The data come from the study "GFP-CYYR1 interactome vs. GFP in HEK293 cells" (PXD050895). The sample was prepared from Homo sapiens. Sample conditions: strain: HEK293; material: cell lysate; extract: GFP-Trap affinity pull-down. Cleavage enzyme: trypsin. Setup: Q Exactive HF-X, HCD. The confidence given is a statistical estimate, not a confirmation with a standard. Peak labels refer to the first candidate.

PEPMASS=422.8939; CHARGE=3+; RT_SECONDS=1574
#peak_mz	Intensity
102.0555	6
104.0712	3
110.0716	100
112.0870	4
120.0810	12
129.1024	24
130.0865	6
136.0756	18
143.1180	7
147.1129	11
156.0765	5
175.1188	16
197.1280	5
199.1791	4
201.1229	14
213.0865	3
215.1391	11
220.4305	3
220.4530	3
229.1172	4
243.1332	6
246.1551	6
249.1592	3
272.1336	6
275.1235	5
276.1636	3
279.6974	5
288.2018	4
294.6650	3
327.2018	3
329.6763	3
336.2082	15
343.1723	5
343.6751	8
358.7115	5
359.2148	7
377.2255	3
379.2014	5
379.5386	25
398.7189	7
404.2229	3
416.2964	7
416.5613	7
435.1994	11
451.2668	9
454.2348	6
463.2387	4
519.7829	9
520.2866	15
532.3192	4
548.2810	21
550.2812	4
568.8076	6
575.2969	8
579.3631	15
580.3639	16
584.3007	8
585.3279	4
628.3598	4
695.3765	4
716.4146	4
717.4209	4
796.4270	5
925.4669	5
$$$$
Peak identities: 102.06 immonium E, 112.09 immonium R-NH3, 136.08 immonium Y, 175.12 y1, 201.12 a2, 229.12 b2, 276.16 y2, 398.72 y6²⁺, 404.22 y3, 454.23 y7-H2O²⁺, 463.24 y7²⁺, 519.78 y8²⁺, 532.32 y4, 575.30 y9-H2O²⁺, 584.30 y9²⁺, 695.38 y5, 796.43 y6, 925.47 y7
Candidate sequences:
#1 VELETYKQTR (very high)
PTMs: none
Chemical formula: C55H91N15O19
Precursor error: -1.3 ppm
Bond coverage: 9 of 9
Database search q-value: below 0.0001
Source protein: RUN and FYVE domain-containing protein 1 (RUFY1, Q96T51)
Residues: 384-393
Protein's organism: Homo sapiens
Measured neutral mass: 1265.660 Da
Probable co-eluting peptide: RDYLHYIRK/3 at m/z 421.90, with 147.11 y1, 272.13 b2, 416.30 y3, 435.20 b3, 548.28 b4, 716.41 y5